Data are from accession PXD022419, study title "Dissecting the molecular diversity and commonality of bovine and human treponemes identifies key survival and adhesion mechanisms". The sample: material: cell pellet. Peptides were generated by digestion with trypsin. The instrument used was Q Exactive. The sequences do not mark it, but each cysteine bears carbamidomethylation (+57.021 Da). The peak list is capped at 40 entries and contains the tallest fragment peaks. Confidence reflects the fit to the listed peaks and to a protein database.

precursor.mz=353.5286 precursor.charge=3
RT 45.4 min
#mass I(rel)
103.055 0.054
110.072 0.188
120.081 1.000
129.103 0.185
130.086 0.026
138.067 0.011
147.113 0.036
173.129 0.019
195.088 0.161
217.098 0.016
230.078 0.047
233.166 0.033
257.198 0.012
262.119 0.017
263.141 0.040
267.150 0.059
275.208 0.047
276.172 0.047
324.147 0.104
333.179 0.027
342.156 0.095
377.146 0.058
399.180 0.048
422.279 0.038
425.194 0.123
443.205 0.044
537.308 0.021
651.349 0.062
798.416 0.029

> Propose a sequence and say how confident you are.
  LFFNDFKK: very high, 99%

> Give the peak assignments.
Imm-F 120.081
y1-18 129.103
y1-17 130.086
y1 147.113
int(ND) 230.078
a2 233.166
y2-18 257.198
int(FN) 262.119
y2 275.208
int(FK) 276.172
int(FND) 377.146
y3 422.279
y4 537.308
y5 651.349
y6 798.416

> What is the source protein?
DUF5723 domain-containing protein (TPHV1_60064, A0A0B7H2A9, Treponema phagedenis), residues 86 to 93 (other genes whose proteins hold it: 1).

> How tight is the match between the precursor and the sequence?
By calculation the m/z is 353.5272, which means an error of +4.1 ppm.